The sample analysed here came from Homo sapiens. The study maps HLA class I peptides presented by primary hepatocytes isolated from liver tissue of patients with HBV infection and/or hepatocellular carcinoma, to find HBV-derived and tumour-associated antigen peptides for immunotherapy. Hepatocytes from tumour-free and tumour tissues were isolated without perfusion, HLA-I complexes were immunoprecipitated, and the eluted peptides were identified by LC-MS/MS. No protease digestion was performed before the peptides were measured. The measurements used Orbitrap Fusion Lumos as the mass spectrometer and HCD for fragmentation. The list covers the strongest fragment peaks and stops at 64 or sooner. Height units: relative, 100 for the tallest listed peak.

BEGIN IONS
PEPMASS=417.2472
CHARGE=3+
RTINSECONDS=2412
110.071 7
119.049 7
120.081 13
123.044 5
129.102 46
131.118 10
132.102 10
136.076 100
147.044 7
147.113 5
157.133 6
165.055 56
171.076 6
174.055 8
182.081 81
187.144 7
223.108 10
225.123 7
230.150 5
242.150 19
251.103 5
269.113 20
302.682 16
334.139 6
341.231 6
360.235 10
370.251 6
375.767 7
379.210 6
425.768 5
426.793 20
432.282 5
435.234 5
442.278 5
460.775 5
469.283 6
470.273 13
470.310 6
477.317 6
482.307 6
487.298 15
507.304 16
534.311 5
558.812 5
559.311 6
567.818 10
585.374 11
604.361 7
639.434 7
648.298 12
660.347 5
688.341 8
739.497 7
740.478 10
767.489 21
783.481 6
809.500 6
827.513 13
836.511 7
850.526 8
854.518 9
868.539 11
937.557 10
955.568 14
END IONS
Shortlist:
1. IQVRKAAITSY (prob. 0.90)
PTMs: none; Mass error: +0.6 ppm; Intensity explained: 34%; Bond coverage: 4 of 10; Observed mass: 1248.720 Da; Residues whose order the peaks leave open: I1-Q2, V3-A7, I8-T9
Fragment ions: y1 at 182.081, y2 at 269.113, b2 at 242.150, b7 at 767.489, y2-18 at 251.103, b2-17 at 225.123, b8-17^2 at 432.282, b9-18^2 at 482.307, a7 at 739.497, Y immonium at 136.076